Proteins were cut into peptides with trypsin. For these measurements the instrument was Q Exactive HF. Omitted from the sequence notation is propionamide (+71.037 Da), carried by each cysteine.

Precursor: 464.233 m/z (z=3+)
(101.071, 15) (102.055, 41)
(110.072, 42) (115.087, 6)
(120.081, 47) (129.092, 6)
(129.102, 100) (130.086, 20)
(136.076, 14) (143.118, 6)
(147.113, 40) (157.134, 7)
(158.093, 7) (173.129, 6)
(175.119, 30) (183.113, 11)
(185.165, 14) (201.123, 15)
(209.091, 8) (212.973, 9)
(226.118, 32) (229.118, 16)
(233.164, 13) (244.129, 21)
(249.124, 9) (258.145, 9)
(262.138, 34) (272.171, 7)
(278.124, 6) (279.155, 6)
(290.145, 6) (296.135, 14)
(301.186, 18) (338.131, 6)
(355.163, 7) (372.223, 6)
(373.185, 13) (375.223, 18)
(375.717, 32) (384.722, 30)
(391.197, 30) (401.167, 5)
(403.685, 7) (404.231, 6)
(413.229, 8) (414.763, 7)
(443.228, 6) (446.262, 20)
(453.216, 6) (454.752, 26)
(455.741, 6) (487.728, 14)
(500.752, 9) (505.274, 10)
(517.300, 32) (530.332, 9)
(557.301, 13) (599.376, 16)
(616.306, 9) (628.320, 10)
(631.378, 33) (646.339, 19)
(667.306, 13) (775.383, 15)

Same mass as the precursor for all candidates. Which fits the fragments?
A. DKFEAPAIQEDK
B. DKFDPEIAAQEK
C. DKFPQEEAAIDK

C; DKFPQEEAAIDK.

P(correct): 0.99
Annotation: 101.071 imm(Q); 102.055 imm(E); 120.081 imm(F); 129.102 y1-H2O; 130.086 y1-NH3; 147.113 y1; 226.118 b2-H2O; 244.129 b2; 262.138 y2; 355.163 internal PQE; 373.185 b6++; 375.223 y3; 391.197 b3; 401.167 internal EEAA; 446.262 y4; 500.752 y9++; 517.300 y5; 616.306 b5; 628.320 y6-H2O; 646.339 y6; 775.383 y7